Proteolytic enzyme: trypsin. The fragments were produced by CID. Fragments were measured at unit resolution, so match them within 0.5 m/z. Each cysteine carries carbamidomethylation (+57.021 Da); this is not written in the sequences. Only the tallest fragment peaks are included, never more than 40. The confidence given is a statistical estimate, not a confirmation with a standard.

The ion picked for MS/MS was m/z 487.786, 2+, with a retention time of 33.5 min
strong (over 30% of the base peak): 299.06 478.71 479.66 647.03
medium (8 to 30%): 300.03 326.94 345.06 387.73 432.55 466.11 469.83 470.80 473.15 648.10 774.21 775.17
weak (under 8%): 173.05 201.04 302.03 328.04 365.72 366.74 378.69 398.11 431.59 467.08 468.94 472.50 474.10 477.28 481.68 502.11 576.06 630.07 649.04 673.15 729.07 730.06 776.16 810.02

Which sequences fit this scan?
SLTTVQGLR - probable

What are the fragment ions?
478.71 p-18(2+), 774.21 y7, 473.15 y4, 387.73 y7(2+), 775.17 y7 13C, 345.06 y3, 173.05 a2, 201.04 b2, 474.10 y4 13C, 502.11 b5, 630.07 b6, 302.03 b3

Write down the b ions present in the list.
b2, b3, b5 and b6.